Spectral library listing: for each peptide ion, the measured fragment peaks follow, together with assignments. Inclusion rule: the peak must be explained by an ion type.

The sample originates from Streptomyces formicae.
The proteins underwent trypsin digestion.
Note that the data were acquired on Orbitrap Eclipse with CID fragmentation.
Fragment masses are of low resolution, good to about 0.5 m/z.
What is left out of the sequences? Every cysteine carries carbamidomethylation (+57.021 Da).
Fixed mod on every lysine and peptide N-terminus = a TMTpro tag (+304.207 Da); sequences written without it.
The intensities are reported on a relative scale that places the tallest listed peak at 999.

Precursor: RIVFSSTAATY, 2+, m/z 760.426
- 283.05 | 33 [y(2)];
- 548.28 | 109 [b(7)++];
- 583.92 | 394 [b(8)++];
- 619.37 | 917 [b(9)++];
- 660.93 | 173 [b(10)-H2O++];
- 669.94 | 999 [b(10)++];
- 673.31 | 27 [b(3)];
- 751.43 | 372 [precursor-H2O++];
- 820.62 | 41 [b(4)];
- 907.52 | 23 [b(5)];
- 994.62 | 27 [b(6)];
- 1095.60 | 55 [b(7)];
- 1166.68 | 121 [b(8)];
- 1237.76 | 208 [b(9)];
- 1338.77 | 30 [b(10)]
Estimated confidence: 0.99

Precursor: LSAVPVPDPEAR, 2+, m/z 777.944
- 246.18 | 116 [y(2)];
- 418.33 | 122 [b(1)];
- 472.22 | 902 [y(4)];
- 473.26 | 52 [y(4) 13C];
- 576.38 | 155 [b(3)];
- 675.48 | 595 [b(4)];
- 684.37 | 72 [y(6)];
- 768.95 | 73 [precursor-H2O++];
- 871.53 | 202 [b(6)];
- 880.51 | 429 [y(8)];
- 881.61 | 59 [y(8) 13C];
- 1083.65 | 999 [b(8)];
- 1084.57 | 94 [b(8) 13C];
- 1137.57 | 195 [y(11)]
Estimated confidence: 0.99

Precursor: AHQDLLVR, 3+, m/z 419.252
- 175.12 | 127 [y(1)];
- 257.08 | 239 [b(2)++ or y(2)-NH3];
- 274.18 | 141 [y(2)];
- 321.16 | 412 [b(3)++];
- 372.23 | 129 [y(6)++];
- 376.30 | 418 [b(1)];
- 377.22 | 32 [b(1) 13C];
- 378.70 | 601 [b(4)++];
- 387.30 | 199 [y(3)];
- 388.20 | 39 [y(3) 13C];
- 413.63 | 999 [precursor-H2O+++];
- 435.25 | 128 [b(5)++];
- 485.34 | 50 [a(2)];
- 491.79 | 109 [b(6)++];
- 500.39 | 258 [y(4)];
- 501.44 | 51 [y(4) 13C];
- 513.31 | 543 [b(2)];
- 514.31 | 92 [b(2) 13C];
- 541.29 | 59 [b(7)++];
- 615.38 | 433 [y(5)];
- 616.41 | 127 [y(5) 13C];
- 743.47 | 224 [y(6)];
- 744.51 | 56 [y(6) 13C]
Estimated confidence: 0.99

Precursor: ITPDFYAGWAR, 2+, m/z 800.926
- 390.29 | 110 [a(1)];
- 418.34 | 236 [b(1)];
- 519.38 | 232 [b(2)];
- 731.47 | 741 [b(4)];
- 732.48 | 73 [b(4) 13C];
- 791.91 | 129 [precursor-H2O++];
- 870.41 | 999 [y(7)];
- 871.35 | 120 [y(7) 13C];
- 878.52 | 60 [b(5)];
- 967.55 | 53 [y(8)-H2O];
- 985.47 | 157 [y(8)];
- 1082.51 | 394 [y(9)];
- 1083.38 | 46 [y(9) 13C];
- 1112.61 | 55 [b(7)];
- 1165.56 | 36 [y(10)-H2O];
- 1169.63 | 56 [b(8)];
- 1183.56 | 278 [y(10)];
- 1184.53 | 44 [y(10) 13C];
- 1426.75 | 61 [b(10)]
Estimated confidence: 0.99

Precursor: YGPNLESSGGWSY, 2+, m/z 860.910
- 468.25 | 471 [b(1)];
- 525.37 | 83 [b(2)];
- 569.21 | 120 [y(5)];
- 604.22 | 67 [b(3)-H2O];
- 656.27 | 153 [y(6)];
- 736.43 | 118 [b(4)];
- 743.32 | 361 [y(7)];
- 832.49 | 69 [b(5)-NH3];
- 849.50 | 463 [b(5)];
- 851.89 | 142 [precursor-H2O++];
- 872.37 | 73 [y(8)];
- 978.57 | 999 [b(6)];
- 979.62 | 77 [b(6) 13C];
- 985.45 | 90 [y(9)];
- 1065.58 | 345 [b(7)];
- 1152.53 | 442 [b(8)];
- 1209.56 | 353 [b(9)];
- 1253.57 | 431 [y(12)];
- 1266.61 | 787 [b(10)];
- 1267.67 | 76 [b(10) 13C];
- 1452.72 | 200 [b(11)]
Estimated confidence: 0.99

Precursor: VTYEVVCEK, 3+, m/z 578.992
- 370.73 | 293 [y(3)++];
- 399.24 | 23 [b(4)++];
- 420.26 | 178 [y(4)++];
- 448.77 | 298 [b(5)++];
- 451.34 | 406 [y(1)];
- 469.83 | 49 [y(5)++];
- 498.44 | 923 [b(6)++];
- 562.35 | 999 [y(2)-H2O];
- 642.99 | 111 [b(8)++];
- 722.37 | 28 [y(3)-H2O];
- 740.39 | 328 [y(3)];
- 741.36 | 77 [y(3) 13C];
- 797.47 | 99 [b(4)];
- 798.45 | 33 [b(4) 13C];
- 839.59 | 29 [y(4)];
- 896.59 | 249 [b(5)];
- 897.54 | 75 [b(5) 13C];
- 995.59 | 212 [b(6)];
- 996.59 | 85 [b(6) 13C]
Estimated confidence: 0.98